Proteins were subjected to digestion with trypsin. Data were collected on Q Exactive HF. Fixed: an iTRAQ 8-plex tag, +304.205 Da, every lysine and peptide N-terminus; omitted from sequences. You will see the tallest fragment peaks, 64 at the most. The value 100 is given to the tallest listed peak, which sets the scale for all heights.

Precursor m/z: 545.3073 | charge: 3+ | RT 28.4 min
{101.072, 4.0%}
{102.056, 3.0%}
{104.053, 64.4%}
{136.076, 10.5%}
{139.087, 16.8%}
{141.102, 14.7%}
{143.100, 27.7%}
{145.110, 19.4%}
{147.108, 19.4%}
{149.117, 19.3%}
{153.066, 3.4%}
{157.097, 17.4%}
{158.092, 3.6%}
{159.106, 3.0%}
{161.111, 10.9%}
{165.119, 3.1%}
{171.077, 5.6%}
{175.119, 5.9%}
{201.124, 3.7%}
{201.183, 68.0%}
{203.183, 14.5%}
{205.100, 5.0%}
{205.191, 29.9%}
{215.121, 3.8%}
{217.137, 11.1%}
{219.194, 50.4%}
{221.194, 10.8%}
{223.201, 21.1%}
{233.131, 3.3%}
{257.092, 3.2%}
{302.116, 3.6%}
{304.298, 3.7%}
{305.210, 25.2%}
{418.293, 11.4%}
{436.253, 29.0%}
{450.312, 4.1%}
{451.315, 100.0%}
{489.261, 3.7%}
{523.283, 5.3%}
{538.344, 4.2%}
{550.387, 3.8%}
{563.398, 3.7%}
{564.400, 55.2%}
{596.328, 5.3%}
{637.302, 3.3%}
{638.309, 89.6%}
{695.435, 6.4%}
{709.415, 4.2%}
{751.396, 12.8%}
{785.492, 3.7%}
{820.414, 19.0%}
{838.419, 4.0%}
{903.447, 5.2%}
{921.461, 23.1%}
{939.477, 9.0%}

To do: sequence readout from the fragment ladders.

The precursor is at m/z 545.3073, its charge is 3+, and its neutral mass is 1632.900 Da.

y series, read from the C-terminus, starting from water plus a proton (19.018):
y1 451.315: +432.297 = K(+304.21)
y2 564.400: +113.085 = L/I
y3 695.435: +131.035 = M
Last y -> MH+ (whole peptide): 938.47 = a gap, not read here

From the N-terminus, the b series, with one proton (1.007) as its origin:
b1 436.253: +435.246 = M with the terminal +304.21
b2 523.283: +87.030 = S
b3 638.309: +115.026 = D
b4 751.396: +113.087 = L/I
b5 838.419: +87.023 = S
b6 939.477: +101.058 = T
What is left from the last b ion to MH+ less water: 676.42 = a gap, not read here

The spectrum matches MSDISTMLK, whose calculated mass is 1632.904 Da. Caveat: nothing in these steps tells L from I.

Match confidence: confident, 99%
Assigned peaks:
y1: 451.315
b3: 638.309
imm. M: 104.053
y2: 564.400
b1: 436.253
whole tag: 305.210
b6-H2O: 921.461
b5-H2O: 820.414
b4: 751.396
b6: 939.477
y3: 695.435
b2: 523.283
b5: 838.419
internal IS: 201.124